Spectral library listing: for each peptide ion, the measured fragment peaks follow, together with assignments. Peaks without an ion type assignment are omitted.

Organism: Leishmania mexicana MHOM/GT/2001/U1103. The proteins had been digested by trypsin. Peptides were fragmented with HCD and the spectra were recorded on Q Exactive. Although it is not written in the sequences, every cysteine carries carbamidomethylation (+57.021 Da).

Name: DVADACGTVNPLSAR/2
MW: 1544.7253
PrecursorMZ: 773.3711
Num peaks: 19
187.072 8 internal-AD
187.108 100 a2
215.102 56 b2
246.157 7 y2
258.109 24 internal-ADA
286.140 5 b3
333.189 22 y3
401.170 12 b4
526.299 12 y5-NH3
543.323 68 y5
640.335 11 y6-NH3
657.365 53 y6
756.436 40 y7
857.484 26 y8
914.508 100 y9
1074.529 78 y10
1127.546 9 y11-H2O
1145.581 42 y11
1260.595 31 y12
Confidence: 99%

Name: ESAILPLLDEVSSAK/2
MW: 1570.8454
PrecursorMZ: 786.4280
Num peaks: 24
183.149 19 internal-LP-CO
199.072 21 b2-H2O
211.144 28 internal-LP
217.081 7 b2
218.149 5 y2
270.108 63 b3-H2O
272.160 16 internal-SAI
288.119 54 b3
344.145 5 internal-DEV
358.160 5 internal-LDE
373.208 21 a4
383.194 20 b4-H2O
392.214 17 y4
401.201 18 b4
439.257 23 internal-PLLD
491.282 17 y5
529.795 4 y10 2+
568.300 25 internal-PLLDE
620.321 12 y6
667.368 13 internal-PLLDEV
735.355 21 y7
848.437 19 y8
961.510 15 y9
1058.573 100 y10
Confidence: 99%

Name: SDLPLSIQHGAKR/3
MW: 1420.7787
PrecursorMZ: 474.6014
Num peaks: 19
183.149 74 internal-LP-CO
201.123 23 internal-LS
203.066 37 b2
211.144 35 internal-LP
242.149 14 internal-IQ
280.165 21 internal-PLS-H2O
298.176 30 internal-PLS
431.274 52 y4
448.756 22 y8 2+
505.294 25 y9 2+
553.824 14 y10 2+
568.332 83 y5
659.372 32 y12-NH3 2+
679.364 16 y6-NH3
696.390 70 y6
809.475 29 y7
879.480 12 y8-NH3
896.505 100 y8
1009.588 29 y9
Confidence: 99%

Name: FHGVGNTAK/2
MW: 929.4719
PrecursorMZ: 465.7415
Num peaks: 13
218.150 20 y2
257.139 42 a2
273.119 8 internal-GNT
285.135 100 b2
319.197 7 y3
342.156 21 b3
472.253 7 y5-H2O
490.258 24 y5
589.327 6 y6
612.290 6 b6
628.339 7 y7-H2O
629.330 6 y7-NH3
646.351 79 y7
Confidence: 99%